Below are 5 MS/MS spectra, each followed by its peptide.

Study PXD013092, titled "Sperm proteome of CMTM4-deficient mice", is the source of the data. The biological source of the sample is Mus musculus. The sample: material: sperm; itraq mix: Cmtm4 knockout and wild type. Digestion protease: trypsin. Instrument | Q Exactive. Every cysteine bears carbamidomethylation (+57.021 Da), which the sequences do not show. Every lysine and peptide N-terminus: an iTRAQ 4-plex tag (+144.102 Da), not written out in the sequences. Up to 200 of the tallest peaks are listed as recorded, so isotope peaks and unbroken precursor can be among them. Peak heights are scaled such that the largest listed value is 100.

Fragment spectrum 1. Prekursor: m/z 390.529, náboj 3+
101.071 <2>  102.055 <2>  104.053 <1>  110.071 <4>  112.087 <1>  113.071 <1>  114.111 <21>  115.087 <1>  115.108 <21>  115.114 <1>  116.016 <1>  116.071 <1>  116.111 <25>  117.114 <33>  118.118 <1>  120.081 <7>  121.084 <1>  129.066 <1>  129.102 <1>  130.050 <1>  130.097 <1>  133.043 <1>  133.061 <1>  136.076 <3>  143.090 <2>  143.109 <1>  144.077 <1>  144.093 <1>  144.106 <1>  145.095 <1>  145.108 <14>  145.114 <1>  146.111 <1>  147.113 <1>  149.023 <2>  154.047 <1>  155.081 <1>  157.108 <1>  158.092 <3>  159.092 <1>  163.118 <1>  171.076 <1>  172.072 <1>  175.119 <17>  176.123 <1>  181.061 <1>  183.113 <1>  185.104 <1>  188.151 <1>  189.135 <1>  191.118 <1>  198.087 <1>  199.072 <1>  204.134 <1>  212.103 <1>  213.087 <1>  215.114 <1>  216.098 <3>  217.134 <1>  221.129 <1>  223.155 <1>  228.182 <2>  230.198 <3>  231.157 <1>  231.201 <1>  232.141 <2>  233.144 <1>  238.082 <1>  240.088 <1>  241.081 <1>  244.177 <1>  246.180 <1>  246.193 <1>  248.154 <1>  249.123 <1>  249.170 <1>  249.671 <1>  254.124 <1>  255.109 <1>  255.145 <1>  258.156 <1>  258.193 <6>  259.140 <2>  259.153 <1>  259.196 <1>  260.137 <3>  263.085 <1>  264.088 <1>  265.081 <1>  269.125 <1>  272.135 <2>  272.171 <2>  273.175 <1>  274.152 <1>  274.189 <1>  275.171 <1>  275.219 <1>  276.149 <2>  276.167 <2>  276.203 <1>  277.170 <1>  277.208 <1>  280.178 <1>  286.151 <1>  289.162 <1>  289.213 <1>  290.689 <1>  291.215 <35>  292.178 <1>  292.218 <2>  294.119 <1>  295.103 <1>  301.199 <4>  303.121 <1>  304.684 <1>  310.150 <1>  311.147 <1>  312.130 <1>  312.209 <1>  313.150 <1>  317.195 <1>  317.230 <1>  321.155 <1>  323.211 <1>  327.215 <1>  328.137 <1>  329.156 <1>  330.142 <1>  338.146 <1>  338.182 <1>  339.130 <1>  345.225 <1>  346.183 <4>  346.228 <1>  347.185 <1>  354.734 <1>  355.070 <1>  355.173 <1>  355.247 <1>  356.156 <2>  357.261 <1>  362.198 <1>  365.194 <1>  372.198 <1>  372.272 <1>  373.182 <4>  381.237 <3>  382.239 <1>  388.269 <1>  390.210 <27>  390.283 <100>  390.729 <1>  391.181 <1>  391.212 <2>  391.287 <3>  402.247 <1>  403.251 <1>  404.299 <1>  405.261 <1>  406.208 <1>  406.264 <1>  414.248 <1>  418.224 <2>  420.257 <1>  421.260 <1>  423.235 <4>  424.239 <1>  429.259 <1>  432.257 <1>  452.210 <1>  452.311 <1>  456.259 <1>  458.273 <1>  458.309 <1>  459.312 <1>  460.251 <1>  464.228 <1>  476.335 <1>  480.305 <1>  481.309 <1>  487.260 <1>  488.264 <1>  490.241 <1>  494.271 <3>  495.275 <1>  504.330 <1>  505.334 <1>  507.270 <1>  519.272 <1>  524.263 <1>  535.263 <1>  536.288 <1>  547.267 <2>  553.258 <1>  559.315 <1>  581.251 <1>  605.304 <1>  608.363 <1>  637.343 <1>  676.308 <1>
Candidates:
  ICEEAFTR, high, 99%
Modified residues: only the fixed ones | Formula: C47[13C]3H80N13[15N]O16S | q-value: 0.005 | From protein: 2-oxoglutarate dehydrogenase complex component E1 (Ogdh, Q60597) | Species: Mus musculus
Identified fragments:
y1 175.119
y2 276.167
y3 423.235
y4 494.271
b1 258.193
b2 418.224
b3 547.267
b4 676.308
y1-H2O 157.108
y1-NH3 158.092
y2-H2O 258.156
y2-NH3 259.140
y3-NH3 406.208
y5-H2O 605.304
a1 230.198
a3 519.272
imm. E 102.055
imm. R-NH3 112.087
imm. F 120.081
imm. C(cam) 133.043
cleaved tag 145.108
reporter ion 114.111
reporter ion 115.108
reporter ion 115.114
reporter ion 116.111
reporter ion 117.114
reporter ion+i 118.118
imm. F+i 121.084
cleaved tag+i 146.111
y1+i 176.123
a1+i 231.201
b1+i 259.196
y2+i 277.170
y3+i 424.239
y4+i 495.275

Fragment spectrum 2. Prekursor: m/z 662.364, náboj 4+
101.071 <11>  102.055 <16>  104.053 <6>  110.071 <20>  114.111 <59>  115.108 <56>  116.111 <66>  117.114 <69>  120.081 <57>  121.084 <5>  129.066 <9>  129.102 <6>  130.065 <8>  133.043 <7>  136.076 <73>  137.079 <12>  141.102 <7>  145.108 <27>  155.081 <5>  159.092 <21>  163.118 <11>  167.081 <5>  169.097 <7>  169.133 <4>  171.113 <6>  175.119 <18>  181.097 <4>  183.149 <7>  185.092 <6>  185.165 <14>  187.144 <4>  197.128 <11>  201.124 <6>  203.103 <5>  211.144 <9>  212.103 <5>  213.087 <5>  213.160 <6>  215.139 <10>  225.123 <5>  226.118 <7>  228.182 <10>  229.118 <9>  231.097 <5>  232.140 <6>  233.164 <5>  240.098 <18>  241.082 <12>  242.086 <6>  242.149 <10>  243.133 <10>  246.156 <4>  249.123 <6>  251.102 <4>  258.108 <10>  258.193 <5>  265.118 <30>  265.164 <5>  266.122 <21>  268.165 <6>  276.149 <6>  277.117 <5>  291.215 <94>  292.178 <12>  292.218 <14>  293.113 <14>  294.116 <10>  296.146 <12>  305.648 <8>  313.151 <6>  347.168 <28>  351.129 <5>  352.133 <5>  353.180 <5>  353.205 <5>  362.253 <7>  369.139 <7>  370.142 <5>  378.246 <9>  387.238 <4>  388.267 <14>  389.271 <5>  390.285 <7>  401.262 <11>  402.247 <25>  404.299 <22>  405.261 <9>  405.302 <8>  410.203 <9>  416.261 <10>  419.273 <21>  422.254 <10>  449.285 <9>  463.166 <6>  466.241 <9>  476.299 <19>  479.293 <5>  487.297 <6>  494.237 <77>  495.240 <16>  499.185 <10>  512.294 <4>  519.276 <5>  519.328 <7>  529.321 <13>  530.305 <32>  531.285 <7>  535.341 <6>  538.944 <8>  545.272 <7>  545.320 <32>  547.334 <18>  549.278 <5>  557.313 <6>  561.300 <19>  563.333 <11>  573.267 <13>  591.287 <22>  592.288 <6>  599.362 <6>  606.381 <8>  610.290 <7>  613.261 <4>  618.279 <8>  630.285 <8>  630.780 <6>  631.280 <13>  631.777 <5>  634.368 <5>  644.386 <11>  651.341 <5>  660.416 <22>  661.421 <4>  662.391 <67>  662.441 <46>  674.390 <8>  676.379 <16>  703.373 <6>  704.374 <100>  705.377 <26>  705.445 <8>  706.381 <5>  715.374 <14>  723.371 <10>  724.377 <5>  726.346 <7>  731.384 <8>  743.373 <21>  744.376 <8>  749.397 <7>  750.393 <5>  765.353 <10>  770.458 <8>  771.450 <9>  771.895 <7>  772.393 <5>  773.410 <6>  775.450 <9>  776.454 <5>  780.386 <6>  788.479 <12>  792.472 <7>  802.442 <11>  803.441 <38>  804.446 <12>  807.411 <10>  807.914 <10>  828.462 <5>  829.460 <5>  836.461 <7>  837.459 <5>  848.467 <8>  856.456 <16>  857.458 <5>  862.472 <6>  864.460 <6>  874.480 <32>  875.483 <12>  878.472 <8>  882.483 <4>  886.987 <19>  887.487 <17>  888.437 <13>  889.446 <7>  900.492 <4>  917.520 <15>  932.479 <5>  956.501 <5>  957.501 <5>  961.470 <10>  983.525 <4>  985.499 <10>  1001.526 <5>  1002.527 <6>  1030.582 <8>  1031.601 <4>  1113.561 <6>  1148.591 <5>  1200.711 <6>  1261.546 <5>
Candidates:
  SDFPLVAPPTNYGLLEQLQQK, high, 99%
Modified residues: only the fixed ones | Formula: C116[13C]6H192N28[15N]2O35 | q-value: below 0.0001 | From protein: Cilia- and flagella-associated protein 107 (Cfap107, Q4KKZ1) | Species: Mus musculus
Identified fragments:
y1 291.215
y2 419.273
y3 547.334
y4 660.416
y5 788.479
y6 917.520
y9 1200.711
y14(2+) 886.987
b1 232.140
b2 347.168
b3 494.237
b4 591.287
b5 704.374
b6 803.441
b7 874.480
y2-H2O 401.262
y2-NH3 402.247
y3-H2O 529.321
y3-NH3 530.305
y5-NH3 771.450
y6-NH3 900.492
y13-H2O(2+) 829.460
y14-NH3(2+) 878.472
a3 466.241
a5 676.379
a6 775.450
int AP-CO 141.102
int AP 169.097
int VA 171.113
int PL-CO 183.149
int LV-CO 185.165
int PL 211.144
int LV 213.160
int LE-CO 215.139
int LE-H2O 225.123
int EQ-H2O 240.098
int QL 242.149
int LE 243.133
int EQ 258.108
int VAP 268.165
int PTN 313.151
int PPTN 410.203
int PPTNY 573.267
int PPTNYG 630.285
imm. Q 101.071
imm. E 102.055
imm. F 120.081
imm. Y 136.076
cleaved tag 145.108
reporter ion 114.111
reporter ion 115.108
reporter ion 116.111
reporter ion 117.114
imm. F+i 121.084
imm. Y+i 137.079
y1+i 292.218
b3+i 495.240
b4+i 592.288
y4+i 661.421
b5+i 705.377
b5+2i 706.381
a6+i 776.454
b6+i 804.446
b7+i 875.483
y14(2+)+i 887.487

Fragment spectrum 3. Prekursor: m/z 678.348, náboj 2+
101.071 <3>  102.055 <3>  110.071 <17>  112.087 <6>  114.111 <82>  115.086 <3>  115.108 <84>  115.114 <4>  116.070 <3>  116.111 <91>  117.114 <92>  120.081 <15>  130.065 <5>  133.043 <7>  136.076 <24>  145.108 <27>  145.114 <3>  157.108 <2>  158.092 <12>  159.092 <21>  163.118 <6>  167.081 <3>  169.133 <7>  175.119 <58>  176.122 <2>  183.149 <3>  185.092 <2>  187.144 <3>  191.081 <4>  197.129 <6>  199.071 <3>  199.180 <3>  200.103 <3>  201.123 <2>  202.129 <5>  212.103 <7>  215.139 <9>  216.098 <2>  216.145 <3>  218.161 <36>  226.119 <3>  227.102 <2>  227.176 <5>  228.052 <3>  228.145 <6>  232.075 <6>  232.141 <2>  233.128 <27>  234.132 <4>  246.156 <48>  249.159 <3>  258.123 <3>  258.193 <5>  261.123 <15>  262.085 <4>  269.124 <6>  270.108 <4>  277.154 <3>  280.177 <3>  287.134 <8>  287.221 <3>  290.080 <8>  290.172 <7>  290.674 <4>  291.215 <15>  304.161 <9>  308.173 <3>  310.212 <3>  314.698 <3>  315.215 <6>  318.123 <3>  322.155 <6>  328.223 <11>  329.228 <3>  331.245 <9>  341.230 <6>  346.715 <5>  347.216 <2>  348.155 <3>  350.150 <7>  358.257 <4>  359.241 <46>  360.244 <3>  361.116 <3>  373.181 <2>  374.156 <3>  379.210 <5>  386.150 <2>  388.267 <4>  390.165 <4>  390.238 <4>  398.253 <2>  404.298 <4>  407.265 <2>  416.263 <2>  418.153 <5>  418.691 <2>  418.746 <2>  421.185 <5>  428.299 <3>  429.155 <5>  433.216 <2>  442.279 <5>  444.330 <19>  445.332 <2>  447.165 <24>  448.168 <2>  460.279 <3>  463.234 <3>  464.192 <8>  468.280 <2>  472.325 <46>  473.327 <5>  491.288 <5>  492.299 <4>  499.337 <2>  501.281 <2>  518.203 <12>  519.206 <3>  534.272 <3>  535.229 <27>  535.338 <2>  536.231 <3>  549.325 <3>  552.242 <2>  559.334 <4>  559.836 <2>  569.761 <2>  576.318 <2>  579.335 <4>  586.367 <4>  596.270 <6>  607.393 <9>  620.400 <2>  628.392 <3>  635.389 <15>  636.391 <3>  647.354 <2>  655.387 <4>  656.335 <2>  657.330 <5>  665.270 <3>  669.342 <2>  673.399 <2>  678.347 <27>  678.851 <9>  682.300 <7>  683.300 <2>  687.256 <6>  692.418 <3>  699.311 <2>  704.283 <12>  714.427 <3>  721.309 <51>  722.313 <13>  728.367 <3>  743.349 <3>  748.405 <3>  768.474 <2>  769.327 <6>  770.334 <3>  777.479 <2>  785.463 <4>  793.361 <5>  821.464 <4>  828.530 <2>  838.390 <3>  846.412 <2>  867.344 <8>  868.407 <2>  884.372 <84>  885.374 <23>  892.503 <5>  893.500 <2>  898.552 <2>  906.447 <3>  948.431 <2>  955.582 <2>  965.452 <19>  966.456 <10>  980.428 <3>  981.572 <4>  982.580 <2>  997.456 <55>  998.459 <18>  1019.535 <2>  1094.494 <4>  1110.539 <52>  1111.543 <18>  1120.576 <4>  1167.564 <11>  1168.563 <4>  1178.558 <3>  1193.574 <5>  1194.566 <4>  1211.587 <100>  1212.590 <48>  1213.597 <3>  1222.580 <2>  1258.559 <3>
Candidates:
  TLLYWACER, high, 99%
Modified residues: only the fixed ones | Formula: C59[13C]3H94N15[15N]O16S | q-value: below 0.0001 | From protein: Transmembrane protein 102 (Tmem102, Q3UPR7) | Species: Mus musculus
Identified fragments:
y1 175.119
y2 304.161
y3 464.192
y4 535.229
y5 721.309
y6 884.372
y7 997.456
y8 1110.539
b1 246.156
b2 359.241
b3 472.325
b4 635.389
b5 821.464
b6 892.503
y1-H2O 157.108
y1-NH3 158.092
y2-NH3 287.134
y3-NH3 447.165
y4-NH3 518.203
y5-NH3 704.283
y6-NH3 867.344
y7-NH3 980.428
b2-H2O 341.230
a1 218.161
a2 331.245
a3 444.330
a4 607.393
precursor-H2O(2+) 669.342
precursor(2+) 678.347
int LL-CO 199.180
int LL 227.176
int AC 232.075
int LY-CO 249.159
int WA 258.123
int CE-CO 262.085
int LY 277.154
int CE 290.080
int YW-CO 322.155
int YW 350.150
int ACE 361.116
int LLY 390.238
int WAC 418.153
int YWA 421.185
int LYW 463.234
int LYWA 534.272
int LLYW 576.318
imm. E 102.055
imm. R-NH3 112.087
imm. C(cam) 133.043
imm. Y 136.076
imm. W 159.092
cleaved tag 145.108
reporter ion 114.111
reporter ion 115.108
reporter ion 115.114
reporter ion 116.111
reporter ion 117.114
y1+i 176.122
b2+i 360.244
a3+i 445.332
y3-NH3+i 448.168
b3+i 473.327
y4-NH3+i 519.206
y4+i 536.231
b4+i 636.391
precursor(2+)+i 678.851
y5+i 722.313
y6+i 885.374
b6+i 893.500
y7+i 998.459
y8+i 1111.543

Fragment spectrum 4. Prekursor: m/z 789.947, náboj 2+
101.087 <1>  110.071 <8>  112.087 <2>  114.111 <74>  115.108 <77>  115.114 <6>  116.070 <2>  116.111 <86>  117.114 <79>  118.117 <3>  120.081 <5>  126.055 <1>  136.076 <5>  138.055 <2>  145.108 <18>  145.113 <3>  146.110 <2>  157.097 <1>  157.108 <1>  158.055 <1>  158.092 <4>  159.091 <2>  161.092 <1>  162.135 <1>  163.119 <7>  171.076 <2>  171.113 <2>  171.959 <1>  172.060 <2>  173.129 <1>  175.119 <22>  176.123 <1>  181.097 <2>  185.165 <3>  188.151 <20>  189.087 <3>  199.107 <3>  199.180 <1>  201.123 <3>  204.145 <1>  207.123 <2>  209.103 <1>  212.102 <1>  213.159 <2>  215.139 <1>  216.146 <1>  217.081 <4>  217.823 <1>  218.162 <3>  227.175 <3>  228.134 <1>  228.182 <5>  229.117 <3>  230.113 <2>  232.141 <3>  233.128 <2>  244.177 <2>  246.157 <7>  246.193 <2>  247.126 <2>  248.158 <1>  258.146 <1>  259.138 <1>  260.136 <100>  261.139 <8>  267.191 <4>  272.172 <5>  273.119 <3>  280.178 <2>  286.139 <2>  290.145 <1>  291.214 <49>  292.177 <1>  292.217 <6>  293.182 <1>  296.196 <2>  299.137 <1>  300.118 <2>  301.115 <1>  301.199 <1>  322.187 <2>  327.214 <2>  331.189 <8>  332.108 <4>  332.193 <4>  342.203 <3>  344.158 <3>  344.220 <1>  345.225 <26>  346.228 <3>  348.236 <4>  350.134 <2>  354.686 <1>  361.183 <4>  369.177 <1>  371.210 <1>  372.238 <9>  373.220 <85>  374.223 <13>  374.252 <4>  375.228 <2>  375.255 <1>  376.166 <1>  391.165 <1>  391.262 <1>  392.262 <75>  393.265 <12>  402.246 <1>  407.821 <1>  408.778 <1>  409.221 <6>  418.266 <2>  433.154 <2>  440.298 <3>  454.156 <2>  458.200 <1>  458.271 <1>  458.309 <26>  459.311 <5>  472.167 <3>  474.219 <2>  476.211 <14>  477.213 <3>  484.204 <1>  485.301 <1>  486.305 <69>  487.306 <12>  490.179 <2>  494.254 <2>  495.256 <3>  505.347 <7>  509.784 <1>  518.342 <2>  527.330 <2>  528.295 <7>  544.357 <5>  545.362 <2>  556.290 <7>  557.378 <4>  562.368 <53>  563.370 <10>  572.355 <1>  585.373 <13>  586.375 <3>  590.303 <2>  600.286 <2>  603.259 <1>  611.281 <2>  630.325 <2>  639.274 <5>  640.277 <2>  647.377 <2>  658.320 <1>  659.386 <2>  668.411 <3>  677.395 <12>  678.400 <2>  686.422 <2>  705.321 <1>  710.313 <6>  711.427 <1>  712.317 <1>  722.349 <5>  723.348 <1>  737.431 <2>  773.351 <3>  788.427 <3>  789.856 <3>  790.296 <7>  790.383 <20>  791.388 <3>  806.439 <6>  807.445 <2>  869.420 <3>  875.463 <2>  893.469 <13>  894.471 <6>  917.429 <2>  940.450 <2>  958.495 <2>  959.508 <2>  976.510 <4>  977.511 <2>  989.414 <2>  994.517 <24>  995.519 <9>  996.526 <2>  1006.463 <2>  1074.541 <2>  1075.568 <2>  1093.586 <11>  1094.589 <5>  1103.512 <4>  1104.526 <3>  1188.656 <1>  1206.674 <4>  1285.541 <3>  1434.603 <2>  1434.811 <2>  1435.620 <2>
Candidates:
  DILVTSEDGITK, high, 99%
Modified residues: only the fixed ones | Formula: C63[13C]6H119N15[15N]2O24 | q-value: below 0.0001
Identified fragments:
y1 291.214
y2 392.262
y3 505.347
y4 562.368
y5 677.395
y6 806.439
y7 893.469
y8 994.517
y9 1093.586
y10 1206.674
b1 260.136
b2 373.220
b3 486.305
b4 585.373
b5 686.422
b9 1074.541
y2-H2O 374.252
y4-H2O 544.357
y5-H2O 659.386
y7-H2O 875.463
y8-H2O 976.510
y9-H2O 1075.568
y10-H2O 1188.656
b5-H2O 668.411
a1 232.141
a2 345.225
a3 458.309
a4 557.378
int TS-CO 161.092
int TS-H2O 171.076
int GI 171.113
int VT-CO 173.129
int LV-CO 185.165
int TS 189.087
int IL-CO 199.180
int VT 201.123
int LV 213.159
int IT 215.139
int SE 217.081
int IL 227.175
int DGI 286.139
int SED 332.108
int TSED 433.154
cleaved tag 145.108
reporter ion 114.111
reporter ion 115.108
reporter ion 115.114
reporter ion 116.111
reporter ion 117.114
reporter ion+i 118.117
cleaved tag+i 146.110
b1+i 261.139
y1+i 292.217
a2+i 346.228
b2+i 374.223
b2+2i 375.228
y2-H2O+i 375.255
y2+i 393.265
a3+i 459.311
b3+i 487.306
y4-H2O+i 545.362
y4+i 563.370
b4+i 586.375
y5+i 678.400
y6+i 807.445
y7+i 894.471
y8-H2O+i 977.511
y8+i 995.519
y8+2i 996.526
y9+i 1094.589

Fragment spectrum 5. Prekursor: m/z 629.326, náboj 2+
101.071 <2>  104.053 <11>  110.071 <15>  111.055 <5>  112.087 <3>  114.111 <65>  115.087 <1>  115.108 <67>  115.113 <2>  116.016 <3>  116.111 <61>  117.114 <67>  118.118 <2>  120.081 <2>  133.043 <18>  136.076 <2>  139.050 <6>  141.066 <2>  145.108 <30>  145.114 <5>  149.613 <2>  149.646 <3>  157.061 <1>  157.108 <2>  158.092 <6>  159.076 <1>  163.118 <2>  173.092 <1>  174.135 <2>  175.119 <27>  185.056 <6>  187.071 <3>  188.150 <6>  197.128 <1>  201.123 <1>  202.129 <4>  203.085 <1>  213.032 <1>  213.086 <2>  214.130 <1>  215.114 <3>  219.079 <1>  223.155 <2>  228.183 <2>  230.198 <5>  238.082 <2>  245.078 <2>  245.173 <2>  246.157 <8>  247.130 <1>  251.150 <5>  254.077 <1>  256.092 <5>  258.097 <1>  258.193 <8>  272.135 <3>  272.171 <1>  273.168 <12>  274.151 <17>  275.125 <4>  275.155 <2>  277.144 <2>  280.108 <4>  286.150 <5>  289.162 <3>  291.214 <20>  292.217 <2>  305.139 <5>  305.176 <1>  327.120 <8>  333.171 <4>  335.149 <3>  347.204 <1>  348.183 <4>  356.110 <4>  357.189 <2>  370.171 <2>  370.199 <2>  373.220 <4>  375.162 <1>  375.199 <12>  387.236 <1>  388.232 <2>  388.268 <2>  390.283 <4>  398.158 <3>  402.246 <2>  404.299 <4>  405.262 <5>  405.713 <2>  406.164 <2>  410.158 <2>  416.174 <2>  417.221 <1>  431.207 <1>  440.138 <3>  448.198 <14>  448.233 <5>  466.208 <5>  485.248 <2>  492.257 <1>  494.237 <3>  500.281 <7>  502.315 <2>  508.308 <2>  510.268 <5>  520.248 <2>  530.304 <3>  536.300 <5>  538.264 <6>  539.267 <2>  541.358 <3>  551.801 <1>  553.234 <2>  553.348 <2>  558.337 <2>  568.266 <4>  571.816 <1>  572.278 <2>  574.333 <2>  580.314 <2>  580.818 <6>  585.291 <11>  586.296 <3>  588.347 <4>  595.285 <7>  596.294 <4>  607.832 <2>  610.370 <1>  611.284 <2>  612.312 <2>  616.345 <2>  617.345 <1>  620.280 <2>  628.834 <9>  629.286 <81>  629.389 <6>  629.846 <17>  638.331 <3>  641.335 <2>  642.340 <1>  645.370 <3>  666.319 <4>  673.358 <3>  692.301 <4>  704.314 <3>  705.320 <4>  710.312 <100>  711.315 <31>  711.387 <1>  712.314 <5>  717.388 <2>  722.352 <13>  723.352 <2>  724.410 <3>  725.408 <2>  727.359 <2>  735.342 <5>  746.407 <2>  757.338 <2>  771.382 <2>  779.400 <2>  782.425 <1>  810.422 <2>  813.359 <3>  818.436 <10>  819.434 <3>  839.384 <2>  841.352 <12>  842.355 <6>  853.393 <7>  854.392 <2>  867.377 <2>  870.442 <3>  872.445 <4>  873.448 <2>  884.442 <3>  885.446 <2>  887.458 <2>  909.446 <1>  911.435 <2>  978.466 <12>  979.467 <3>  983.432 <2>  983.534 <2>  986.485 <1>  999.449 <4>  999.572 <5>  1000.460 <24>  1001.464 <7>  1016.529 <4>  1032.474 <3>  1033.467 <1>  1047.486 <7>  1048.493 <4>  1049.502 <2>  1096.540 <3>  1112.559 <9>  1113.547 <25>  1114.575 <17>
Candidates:
  IFMHHLCR, high, 99%
Modified residues: only the fixed ones | Formula: C53[13C]3H88N17[15N]O11S2 | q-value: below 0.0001 | From protein: Myb-binding protein 1A (Mybbp1a, Q7TPV4) | Species: Mus musculus
Identified fragments:
y1 175.119
y2 335.149
y3 448.233
y4 585.291
y5 722.352
y6 853.393
y7 1000.460
b1 258.193
b2 405.262
b3 536.300
b4 673.358
b5 810.422
b5(2+) 405.713
y1-H2O 157.108
y1-NH3 158.092
y3-NH3 431.207
y4-NH3 568.266
y5-NH3 705.320
y7-NH3 983.432
a1 230.198
a3 508.308
a4 645.370
a5 782.425
int MHH 406.164
int FMH 416.174
int FMHH 553.234
imm. M 104.053
imm. H 110.071
imm. R-NH3 112.087
imm. F 120.081
imm. C(cam) 133.043
cleaved tag 145.108
reporter ion 114.111
reporter ion 115.108
reporter ion 115.113
reporter ion 116.111
reporter ion 117.114
reporter ion+i 118.118
y4+i 586.296
y5+i 723.352
y6+i 854.392
y7+i 1001.464